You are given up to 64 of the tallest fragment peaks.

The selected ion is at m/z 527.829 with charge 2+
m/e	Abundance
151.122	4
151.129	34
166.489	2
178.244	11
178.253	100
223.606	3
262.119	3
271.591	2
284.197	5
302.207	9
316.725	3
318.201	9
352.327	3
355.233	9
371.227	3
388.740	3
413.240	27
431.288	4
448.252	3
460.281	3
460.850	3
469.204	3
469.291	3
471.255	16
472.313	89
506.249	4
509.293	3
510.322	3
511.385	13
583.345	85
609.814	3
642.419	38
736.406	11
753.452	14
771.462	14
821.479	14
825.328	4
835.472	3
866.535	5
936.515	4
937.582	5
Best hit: GILEGIGILAV (prob. 0.99)
PTMs: none
Elemental formula: C49H87N11O14
Calculated mass: 1053.6434 Da
Share of listed intensity explained: 51%
Bonds covered: 5 of 10
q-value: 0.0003
Protein: Anoctamin-3 (ANO3, Q9BYT9)
Residues: 814-824
Neutral mass: 1053.643 Da
Assignments: 302.207: y3 +LAV; 472.313: y5 +GI; 642.419: y7 +GI; 771.462: y8 +E; 284.197: b3 +GIL; 413.240: b4 +E; 583.345: b6 +GI; 753.452: b8 +GI; 866.535: b9 +L; 355.233: int. GILA

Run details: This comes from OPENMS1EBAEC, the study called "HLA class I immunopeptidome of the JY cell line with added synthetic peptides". Sample species: Homo sapiens. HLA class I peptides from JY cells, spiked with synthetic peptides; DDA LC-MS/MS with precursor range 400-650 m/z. Sample conditions: strain: JY cell line. Protease: none. Note that fragmentation was by CID.